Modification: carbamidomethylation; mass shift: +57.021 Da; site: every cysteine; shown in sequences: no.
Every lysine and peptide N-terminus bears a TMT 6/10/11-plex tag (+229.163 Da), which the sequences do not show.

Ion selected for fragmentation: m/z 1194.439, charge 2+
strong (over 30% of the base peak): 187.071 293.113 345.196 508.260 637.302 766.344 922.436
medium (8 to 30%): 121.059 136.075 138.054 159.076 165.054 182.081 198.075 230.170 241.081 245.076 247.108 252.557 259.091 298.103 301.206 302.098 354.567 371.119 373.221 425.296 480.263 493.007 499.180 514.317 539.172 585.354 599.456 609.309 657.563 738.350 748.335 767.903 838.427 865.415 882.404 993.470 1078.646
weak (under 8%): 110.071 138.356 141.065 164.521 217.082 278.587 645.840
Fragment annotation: 182.08: y(1); 345.20: b(1); 508.26: b(2); 637.30: b(3); 766.34: b(4); 865.42: b(5); 922.44: b(6); 993.47: b(7); 293.11: y(2)-H2O; 748.34: b(4)-H2O; 480.26: a(2); 609.31: a(3); 738.35: a(4); 159.08: int. AD-CO; 187.07: int. AD; 217.08: int. ED-CO; 241.08: int. EE-H2O; 245.08: int. ED; 259.09: int. EE; 302.10: int. DGE; 136.08: imm(Y); 230.17: intact tag
Possible peptides:
1. DYEEVGADS(ph)ADGEDEGEEY (confidence 0.90)
Modified residues: phosphorylation on S9
Calculated mass: 2386.8689 Da
Intensity explained: 67%
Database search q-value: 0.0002
From protein: Tubulin alpha-1C chain (TUBA1C, Q9BQE3)
Position in protein: 431-449
Organism: Homo sapiens
Neutral mass: 2386.863 Da
Order taken from the database: D8-E18

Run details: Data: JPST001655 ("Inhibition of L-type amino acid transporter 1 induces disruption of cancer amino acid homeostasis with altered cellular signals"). The sample under study is from Homo sapiens. Experimental condition: material: biliary tract cancer cells; strain: KKU-100; time: 30 min; extract: Fe(III)-IMAC phosphopeptide enrichment. Digestion of the proteins employed trypsin. Instrument = Q Exactive.